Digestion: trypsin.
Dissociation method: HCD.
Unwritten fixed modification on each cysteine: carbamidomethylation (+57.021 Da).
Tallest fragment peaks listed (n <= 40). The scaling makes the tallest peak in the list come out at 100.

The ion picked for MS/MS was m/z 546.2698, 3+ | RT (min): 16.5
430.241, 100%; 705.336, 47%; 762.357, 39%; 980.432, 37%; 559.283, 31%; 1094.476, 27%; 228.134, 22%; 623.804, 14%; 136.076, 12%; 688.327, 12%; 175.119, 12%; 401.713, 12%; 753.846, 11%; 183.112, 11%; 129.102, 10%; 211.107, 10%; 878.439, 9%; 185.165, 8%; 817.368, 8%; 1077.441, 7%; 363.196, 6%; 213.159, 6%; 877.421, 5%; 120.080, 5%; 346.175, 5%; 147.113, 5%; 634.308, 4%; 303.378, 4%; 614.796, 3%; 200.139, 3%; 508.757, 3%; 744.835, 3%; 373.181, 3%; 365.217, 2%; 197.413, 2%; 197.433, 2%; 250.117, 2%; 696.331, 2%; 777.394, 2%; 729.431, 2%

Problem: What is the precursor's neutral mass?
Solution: 1635.788 Da. Working: subtract the proton mass 1.00728 from the m/z, then multiply by 3.

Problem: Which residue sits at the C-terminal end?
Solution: The residue is arginine (R).

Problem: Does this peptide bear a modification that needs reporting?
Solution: No, there is none to report.

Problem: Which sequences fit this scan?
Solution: INYETVDRTDPSAR 0.99

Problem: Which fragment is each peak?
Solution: 136.08 is immonium Y | 175.12 is y1+ | 200.14 is a2+ | 211.11 is b2-NH3+ | 228.13 is b2+ | 373.18 is int(DRT) | 401.71 is y7++ | 430.24 is y4+ | 508.76 is y9++ | 559.28 is y10++ | 614.80 is y11-H2O++ | 623.80 is y11++ | 696.33 is b12++ | 705.34 is y12++ | 753.85 is y13-NH3++ | 762.36 is y13++ | 817.37 is b7-H2O+